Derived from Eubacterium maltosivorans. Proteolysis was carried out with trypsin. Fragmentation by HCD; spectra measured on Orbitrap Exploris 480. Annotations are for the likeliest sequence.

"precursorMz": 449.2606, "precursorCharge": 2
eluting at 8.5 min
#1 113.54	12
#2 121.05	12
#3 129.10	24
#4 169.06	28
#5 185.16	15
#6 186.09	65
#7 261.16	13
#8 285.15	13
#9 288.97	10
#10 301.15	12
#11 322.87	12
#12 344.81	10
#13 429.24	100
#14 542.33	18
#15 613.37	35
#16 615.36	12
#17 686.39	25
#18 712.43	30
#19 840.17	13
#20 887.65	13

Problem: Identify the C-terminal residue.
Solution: Lysine, K.

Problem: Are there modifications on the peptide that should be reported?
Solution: Modifications to report: none.

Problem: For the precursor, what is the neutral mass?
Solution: That works out to 896.507 Da: (m/z − 1.00728) × 2.

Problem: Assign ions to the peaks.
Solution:
y(4) 429.24
b(2) 186.09
y(6) 613.37
y(7) 712.43
b(2)-17 169.06
y(1)-18 129.10
y(5) 542.33
b(3) 285.15
y(2) 261.16

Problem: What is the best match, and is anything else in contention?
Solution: GQVAIPANK (secure)

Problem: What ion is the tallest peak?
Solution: The m/z 429.24 peak is y(4), meaning the last 4 residues (PANK), charge 1+.

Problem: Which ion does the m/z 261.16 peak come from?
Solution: mz=261.16; ion=y(2); description=the last 2 residues (NK), charge 1+